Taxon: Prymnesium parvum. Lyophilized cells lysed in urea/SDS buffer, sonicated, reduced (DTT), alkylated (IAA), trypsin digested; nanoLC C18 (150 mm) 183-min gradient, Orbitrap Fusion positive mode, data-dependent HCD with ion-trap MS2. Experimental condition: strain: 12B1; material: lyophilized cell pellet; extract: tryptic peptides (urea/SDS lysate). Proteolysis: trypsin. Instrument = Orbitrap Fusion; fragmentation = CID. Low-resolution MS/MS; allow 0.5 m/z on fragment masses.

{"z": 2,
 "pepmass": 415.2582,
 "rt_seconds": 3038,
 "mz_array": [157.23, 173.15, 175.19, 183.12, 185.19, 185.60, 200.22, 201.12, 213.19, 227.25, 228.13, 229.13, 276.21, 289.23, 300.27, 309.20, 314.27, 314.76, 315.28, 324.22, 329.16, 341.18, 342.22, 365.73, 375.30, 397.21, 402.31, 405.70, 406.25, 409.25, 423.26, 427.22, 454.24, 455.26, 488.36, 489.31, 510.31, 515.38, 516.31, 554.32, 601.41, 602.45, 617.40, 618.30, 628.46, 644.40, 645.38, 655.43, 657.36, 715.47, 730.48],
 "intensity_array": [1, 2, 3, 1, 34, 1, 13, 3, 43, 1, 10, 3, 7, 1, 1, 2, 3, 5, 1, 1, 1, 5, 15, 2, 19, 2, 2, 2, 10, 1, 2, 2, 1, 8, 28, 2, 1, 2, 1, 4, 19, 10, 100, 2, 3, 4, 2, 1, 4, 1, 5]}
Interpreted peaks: y1 (175.19) | a2 (185.19) | b2 (213.19) | y2 (276.21) | y5 2+ (309.20) | a3 (314.27) | b3 (342.22) | y6 2+ (365.73) | y3 (375.30) | p-H2O 2+ (406.25) | b4 (455.26) | y4 (488.36) | y4 isotope (489.31) | b5 (554.32) | y5 (617.40) | y5 isotope (618.30) | y6 (730.48)
Assignment: VLEIVTR
How sure: 0.98
Mods: none
Molecular formula: C37H68N10O11
Precursor mass error: -6.1 ppm
Observed mass: 828.502 Da
Order not shown by the fragments: none